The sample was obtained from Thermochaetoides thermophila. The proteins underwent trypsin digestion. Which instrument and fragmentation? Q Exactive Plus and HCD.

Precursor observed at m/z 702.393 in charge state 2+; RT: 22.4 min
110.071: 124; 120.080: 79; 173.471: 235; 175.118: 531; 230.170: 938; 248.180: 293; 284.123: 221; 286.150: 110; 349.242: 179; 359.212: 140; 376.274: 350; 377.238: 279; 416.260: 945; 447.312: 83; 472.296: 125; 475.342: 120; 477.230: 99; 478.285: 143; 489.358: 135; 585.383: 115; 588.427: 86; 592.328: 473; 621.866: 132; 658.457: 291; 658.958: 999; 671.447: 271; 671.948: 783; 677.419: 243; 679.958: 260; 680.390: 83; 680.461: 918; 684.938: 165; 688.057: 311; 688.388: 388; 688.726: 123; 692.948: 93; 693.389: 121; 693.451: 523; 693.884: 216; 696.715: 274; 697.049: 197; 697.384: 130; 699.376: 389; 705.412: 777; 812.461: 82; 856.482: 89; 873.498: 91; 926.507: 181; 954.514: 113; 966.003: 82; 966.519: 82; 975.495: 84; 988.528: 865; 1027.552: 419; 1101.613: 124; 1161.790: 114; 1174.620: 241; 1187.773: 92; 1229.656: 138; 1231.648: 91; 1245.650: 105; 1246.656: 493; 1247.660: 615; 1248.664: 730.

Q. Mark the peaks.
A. 175.118 y1 +R | 416.260 y3 +IQ | 699.376 y6 +PAD | 812.461 y7 +L | 926.507 y8 +N | 1027.552 y9 +T | 377.238 b1 +(tmt)-F | 478.285 b2 +T | 592.328 b3 +N | 705.412 b4 +L | 873.498 b6 +PA | 988.528 b7 +D | 1101.613 b8 +I | 286.150 y2-NH3 | 688.388 b4-NH3 | 856.482 b6-NH3 | 349.242 a1 | 677.419 a4 | 693.389 p-H2O++ | 693.884 p-NH3++ | 284.123 int. PAD | 120.080 imm F | 230.170 intact tag

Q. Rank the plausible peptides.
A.
* (tmt)-FTNLPADIQR [0.99]

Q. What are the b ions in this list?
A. b1, b2, b3, b4, b6, b7 and b8.